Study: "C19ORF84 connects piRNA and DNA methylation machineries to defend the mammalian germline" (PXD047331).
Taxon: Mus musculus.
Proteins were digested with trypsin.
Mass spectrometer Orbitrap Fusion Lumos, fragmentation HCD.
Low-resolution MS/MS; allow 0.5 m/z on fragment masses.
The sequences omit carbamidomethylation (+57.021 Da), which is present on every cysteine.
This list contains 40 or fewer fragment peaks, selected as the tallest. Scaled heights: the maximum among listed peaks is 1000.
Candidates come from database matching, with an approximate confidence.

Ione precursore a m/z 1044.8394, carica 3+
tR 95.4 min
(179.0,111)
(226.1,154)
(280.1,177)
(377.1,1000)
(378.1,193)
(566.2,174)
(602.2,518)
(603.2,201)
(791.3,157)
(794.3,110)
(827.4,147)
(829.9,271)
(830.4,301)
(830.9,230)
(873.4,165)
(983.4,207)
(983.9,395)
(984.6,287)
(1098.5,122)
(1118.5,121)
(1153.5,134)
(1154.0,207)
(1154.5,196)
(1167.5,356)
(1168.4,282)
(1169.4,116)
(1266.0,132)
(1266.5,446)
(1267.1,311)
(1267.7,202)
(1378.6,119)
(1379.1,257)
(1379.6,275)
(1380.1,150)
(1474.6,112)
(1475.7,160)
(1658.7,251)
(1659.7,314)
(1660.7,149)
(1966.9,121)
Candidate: TPAQLAGHM[Oxidation]QTHLGGAAPPIPGDAPQPQPTC - fairly confident, 90%
Molecular formula: C134H210N40O43S2 | Intensity explained: 62% | Bond coverage: 9 of 30 | From protein: Myc-associated zinc finger protein (Maz, A0A0U1RNL9) | Position in protein: 463-493 | Protein's organism: Mus musculus | Measured neutral mass: 3131.496 Da | Order not fixed by the main ion series: T1-A16, P18-I20, P21-D23, P25-Q26, P27-Q28
Fragment ions: y1 (179.0) | y2 (280.1) | y3 (377.1) | y5 (602.2) | y7 (827.4) | y11 (1167.5) | y14 (1474.6) | b16++ (794.3) | b17 (1658.7) | b17++ (830.4) | b20++ (983.9) | b23++ (1118.5) | b24++ (1154.0) | b26++ (1266.5) | b28++ (1379.1) | y25-H2O++ (1267.1) | y3 isotope (378.1) | y5 isotope (603.2) | y11 isotope (1168.4) | b17 isotope (1659.7)